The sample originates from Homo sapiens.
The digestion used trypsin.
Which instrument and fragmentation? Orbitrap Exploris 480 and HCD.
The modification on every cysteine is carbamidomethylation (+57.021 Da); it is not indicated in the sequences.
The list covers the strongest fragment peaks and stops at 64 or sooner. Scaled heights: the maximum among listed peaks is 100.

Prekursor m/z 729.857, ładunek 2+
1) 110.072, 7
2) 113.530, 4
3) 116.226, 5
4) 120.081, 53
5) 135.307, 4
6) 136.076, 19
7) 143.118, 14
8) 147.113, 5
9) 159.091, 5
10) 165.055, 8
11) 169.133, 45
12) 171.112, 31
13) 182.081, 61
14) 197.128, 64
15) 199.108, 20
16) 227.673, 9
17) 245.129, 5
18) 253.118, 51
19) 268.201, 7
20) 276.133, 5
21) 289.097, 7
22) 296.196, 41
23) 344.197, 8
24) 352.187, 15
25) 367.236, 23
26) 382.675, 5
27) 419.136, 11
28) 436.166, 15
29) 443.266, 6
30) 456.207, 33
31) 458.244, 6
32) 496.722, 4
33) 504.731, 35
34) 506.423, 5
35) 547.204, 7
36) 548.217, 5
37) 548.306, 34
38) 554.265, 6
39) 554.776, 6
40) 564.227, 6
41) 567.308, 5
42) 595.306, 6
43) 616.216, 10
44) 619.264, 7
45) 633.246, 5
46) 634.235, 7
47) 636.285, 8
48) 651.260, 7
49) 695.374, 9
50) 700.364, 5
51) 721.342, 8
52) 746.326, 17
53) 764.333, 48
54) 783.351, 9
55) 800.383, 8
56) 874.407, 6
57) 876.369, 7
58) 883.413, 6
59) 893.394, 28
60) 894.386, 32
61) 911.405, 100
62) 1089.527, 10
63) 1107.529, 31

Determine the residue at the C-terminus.
Y, tyrosine.

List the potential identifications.
QFCQSLFPVVAY (0.99)

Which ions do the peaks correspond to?
120.081 = imm(F); 136.076 = imm(Y); 143.118 = int(VA-CO); 169.133 = int(PV-CO); 171.112 = int(VA); 182.081 = y(1); 197.128 = int(PV); 245.129 = int(FP); 253.118 = y(2); 276.133 = b(2); 289.097 = int(CQ); 296.196 = int(PVV); 344.197 = int(FPV); 352.187 = y(3); 419.136 = b(3)-NH3; 436.166 = b(3); 443.266 = int(FPVV); 547.204 = b(4)-NH3; 548.306 = y(5); 564.227 = b(4); 633.246 = b(5)-H2O; 634.235 = b(5)-NH3; 651.260 = b(5); 695.374 = y(6); 721.342 = p-NH3++; 746.326 = b(6)-H2O; 764.333 = b(6); 883.413 = a(7); 893.394 = b(7)-H2O; 894.386 = b(7)-NH3; 911.405 = b(7); 1089.527 = b(9)-H2O; 1107.529 = b(9)

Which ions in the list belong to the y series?
y1, y2, y3, y5 and y6.

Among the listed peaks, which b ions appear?
b2, b3, b4, b5, b6, b7 and b9.